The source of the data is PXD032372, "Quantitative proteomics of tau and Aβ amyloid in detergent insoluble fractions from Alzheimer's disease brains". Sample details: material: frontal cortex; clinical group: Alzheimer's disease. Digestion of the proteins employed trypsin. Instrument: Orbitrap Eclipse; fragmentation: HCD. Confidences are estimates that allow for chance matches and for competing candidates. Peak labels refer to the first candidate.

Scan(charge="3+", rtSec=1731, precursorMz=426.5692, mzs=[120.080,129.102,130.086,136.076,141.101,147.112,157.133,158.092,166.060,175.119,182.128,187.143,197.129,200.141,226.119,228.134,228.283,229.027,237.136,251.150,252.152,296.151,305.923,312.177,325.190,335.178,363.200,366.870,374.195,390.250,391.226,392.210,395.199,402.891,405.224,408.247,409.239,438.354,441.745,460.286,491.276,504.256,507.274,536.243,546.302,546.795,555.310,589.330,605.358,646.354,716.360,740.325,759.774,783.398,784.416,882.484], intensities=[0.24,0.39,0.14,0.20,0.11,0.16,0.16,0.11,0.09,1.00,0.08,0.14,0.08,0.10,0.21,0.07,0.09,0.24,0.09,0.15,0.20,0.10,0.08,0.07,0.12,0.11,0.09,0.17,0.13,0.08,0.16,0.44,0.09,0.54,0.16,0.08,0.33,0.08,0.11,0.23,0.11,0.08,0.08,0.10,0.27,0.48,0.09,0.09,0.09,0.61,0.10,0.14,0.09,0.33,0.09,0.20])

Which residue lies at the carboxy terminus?
Arginine (R)

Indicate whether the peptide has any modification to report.
No, nothing to report.

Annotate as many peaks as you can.
175.12 (y1) | 460.29 (y4) | 589.33 (y5) | 646.35 (y6) | 783.40 (y7) | 392.21 (y7²⁺) | 882.48 (y8) | 441.75 (y8²⁺) | 491.28 (y9²⁺) | 555.31 (y10²⁺) | 402.89 (y11³⁺) | 158.09 (y1-NH3) | 546.30 (y10-H2O²⁺) | 546.80 (y10-NH3²⁺) | 141.10 (a2) | 200.14 (internal QV-CO) | 226.12 (internal PQ) | 228.13 (internal QV) | 237.14 (internal VH) | 325.19 (internal PQV)

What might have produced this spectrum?
APQVVHGEATIR (0.99)